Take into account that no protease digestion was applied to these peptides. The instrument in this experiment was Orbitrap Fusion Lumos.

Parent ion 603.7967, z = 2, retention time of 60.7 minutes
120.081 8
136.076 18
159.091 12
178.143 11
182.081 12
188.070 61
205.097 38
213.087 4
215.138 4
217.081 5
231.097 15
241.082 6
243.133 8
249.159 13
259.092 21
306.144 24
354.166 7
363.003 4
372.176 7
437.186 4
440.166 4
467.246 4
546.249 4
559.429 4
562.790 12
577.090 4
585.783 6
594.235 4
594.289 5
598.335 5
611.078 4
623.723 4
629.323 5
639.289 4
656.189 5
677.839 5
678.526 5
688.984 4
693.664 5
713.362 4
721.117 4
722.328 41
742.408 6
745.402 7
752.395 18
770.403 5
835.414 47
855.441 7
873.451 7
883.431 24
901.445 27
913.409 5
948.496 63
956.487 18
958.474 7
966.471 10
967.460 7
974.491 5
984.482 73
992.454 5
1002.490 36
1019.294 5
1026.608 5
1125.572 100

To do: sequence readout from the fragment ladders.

The precursor's neutral mass is 1205.579 Da, given m/z 603.7967 and charge 2+.

y ions: C-terminus first, starting mass water plus a proton (19.018):
y1 205.097: +186.079 = W
y2 306.144: +101.047 = T
y3 437.186: +131.042 = M
y5 722.328: +285.142 = a gap consistent with E + R, or V + W
y6 835.414: +113.086 = L/I
y7 948.496: +113.082 = L/I
From the final y ion to the whole peptide (MH+): 258.09 = a mass that would fit E + E

Series: b; read from: N-terminus; start: a proton (1.007):
b2 259.092: +258.085 = a mass that would fit E + E
b3 372.176: +113.084 = L/I
b ion 770.403: +398.227 = an unassigned stretch
b ion 901.445: +131.042 = M
b ion 1002.490: +101.045 = T
Final b -> MH+ less water: 186.09 = W

Reading, N- to C-terminus: [258.085 Da]LL[285.142 Da]MTW (unresolved stretches are given as masses). L = Leu or Ile.

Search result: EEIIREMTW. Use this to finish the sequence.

258.085 = EE (calculated 258.085)
285.142 = RE (calculated 285.144)
Peptide mass: 1205.575 Da (calculated).

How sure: 0.99
Annotation: 159.091 is Imm-W; 205.097 is y1; 215.138 is int(EI-CO); 231.097 is a2; 241.082 is b2-H2O; 243.133 is int(EI); 259.092 is b2; 306.144 is y2; 354.166 is b3-H2O; 372.176 is b3; 437.186 is y3; 467.246 is b4-H2O; 722.328 is y5; 742.408 is a6; 752.395 is b6-H2O; 770.403 is b6; 835.414 is y6; 873.451 is a7; 883.431 is b7-H2O; 901.445 is b7; 948.496 is y7; 974.491 is a8; 984.482 is b8-H2O; 1002.490 is b8